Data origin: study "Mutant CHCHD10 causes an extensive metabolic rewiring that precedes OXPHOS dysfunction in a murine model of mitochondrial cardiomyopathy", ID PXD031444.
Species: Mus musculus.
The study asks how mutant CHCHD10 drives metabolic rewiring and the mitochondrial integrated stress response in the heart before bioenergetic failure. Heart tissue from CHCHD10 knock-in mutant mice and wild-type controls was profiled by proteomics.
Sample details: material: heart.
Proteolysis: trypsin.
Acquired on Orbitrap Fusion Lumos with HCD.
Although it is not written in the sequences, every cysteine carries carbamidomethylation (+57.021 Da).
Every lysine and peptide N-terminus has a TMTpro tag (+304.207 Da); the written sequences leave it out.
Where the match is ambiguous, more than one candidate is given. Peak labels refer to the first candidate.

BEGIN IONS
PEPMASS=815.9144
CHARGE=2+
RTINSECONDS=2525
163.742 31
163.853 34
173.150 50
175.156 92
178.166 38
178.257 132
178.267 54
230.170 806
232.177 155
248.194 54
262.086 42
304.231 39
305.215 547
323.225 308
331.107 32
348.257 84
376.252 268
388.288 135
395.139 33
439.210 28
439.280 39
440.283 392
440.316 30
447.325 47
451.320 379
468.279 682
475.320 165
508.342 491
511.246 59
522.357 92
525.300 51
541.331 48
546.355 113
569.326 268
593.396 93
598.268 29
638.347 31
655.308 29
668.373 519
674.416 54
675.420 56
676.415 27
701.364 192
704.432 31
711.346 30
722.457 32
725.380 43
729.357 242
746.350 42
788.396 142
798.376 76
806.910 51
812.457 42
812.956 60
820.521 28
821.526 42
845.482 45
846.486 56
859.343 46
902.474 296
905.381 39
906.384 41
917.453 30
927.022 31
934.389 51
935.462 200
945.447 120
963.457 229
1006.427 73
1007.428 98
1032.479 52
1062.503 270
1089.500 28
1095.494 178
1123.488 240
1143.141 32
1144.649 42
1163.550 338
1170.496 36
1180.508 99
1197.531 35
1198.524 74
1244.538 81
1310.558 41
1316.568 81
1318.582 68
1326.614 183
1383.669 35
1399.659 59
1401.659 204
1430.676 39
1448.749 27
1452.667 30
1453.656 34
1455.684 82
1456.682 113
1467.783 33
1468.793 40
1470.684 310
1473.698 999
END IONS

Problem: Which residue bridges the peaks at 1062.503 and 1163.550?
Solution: Peak-to-peak difference 101.047; matches threonine (T), residue mass 101.048.

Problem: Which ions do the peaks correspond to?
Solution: 451.320 (y1) | 508.342 (y2) | 668.373 (y3) | 902.474 (y5) | 1062.503 (y6) | 1163.550 (y7) | 468.279 (b1) | 569.326 (b2) | 729.357 (b3) | 963.457 (b5) | 1123.488 (b6) | 1180.508 (b7) | 711.346 (b3-H2O) | 798.376 (b4-H2O) | 945.447 (b5-H2O) | 440.283 (a1) | 541.331 (a2) | 701.364 (a3) | 935.462 (a5) | 1095.494 (a6) | 806.910 (precursor-H2O²⁺) | 395.139 (int. CSF) | 305.215 (tag ion)

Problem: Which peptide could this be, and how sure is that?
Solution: YTCSFCGK
Match probability: 99%
Not ruled out: -

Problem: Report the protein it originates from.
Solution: Large ribosomal subunit protein eL43 (Rpl37a, P61514), residues 37 to 44.

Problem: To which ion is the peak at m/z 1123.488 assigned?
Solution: Peak m/z 1123.488 -> b6: the first 6 residues (YTCSFC), charge 1+.